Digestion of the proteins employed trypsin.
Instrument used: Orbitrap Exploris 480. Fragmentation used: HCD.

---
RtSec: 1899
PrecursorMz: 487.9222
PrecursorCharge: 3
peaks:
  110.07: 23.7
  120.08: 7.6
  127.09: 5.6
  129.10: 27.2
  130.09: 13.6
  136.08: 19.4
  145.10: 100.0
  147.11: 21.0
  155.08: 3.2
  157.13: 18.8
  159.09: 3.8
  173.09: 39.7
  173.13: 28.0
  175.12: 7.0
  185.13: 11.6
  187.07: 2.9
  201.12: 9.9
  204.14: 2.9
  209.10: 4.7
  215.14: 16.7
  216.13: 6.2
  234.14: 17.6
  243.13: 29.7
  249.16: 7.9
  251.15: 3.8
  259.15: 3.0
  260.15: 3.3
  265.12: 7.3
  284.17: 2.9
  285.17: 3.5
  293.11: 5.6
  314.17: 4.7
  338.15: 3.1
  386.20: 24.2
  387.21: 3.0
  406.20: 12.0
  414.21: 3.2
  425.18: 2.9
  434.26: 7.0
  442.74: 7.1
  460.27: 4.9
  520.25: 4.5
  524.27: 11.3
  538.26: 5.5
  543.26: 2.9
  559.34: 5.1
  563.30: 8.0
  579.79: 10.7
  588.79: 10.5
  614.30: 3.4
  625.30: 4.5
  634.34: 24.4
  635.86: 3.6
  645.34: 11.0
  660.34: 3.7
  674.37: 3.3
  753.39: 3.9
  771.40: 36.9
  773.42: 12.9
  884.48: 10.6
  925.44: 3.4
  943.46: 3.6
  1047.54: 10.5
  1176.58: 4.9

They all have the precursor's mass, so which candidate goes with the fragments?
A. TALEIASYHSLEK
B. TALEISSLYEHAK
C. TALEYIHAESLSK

Choice C, TALEYIHAESLSK.

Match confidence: 0.99
Fragment matches: imm. H at 110.07; y1-H2O at 129.10; y1-NH3 at 130.09; imm. Y at 136.08; a2 at 145.10; y1 at 147.11; b2-H2O at 155.08; int AL-CO at 157.13; b2 at 173.09; int SL-CO at 173.13; int AL at 185.13; int SL at 201.12; int HA at 209.10; int LE-CO at 215.14; y2-H2O at 216.13; y2 at 234.14; int LE at 243.13; int IH at 251.15; int EY-CO at 265.12; int EY at 293.11; int ALE at 314.17; int HAE at 338.15; y7²⁺ at 386.20; int LEY at 406.20; int YIH at 414.21; y4 at 434.26; y8²⁺ at 442.74; y9²⁺ at 524.27; y5 at 563.30; y10-H2O²⁺ at 579.79; y10²⁺ at 588.79; y6 at 634.34; y11²⁺ at 645.34; y7-H2O at 753.39; y7 at 771.40; y8 at 884.48; y9 at 1047.54; y10 at 1176.58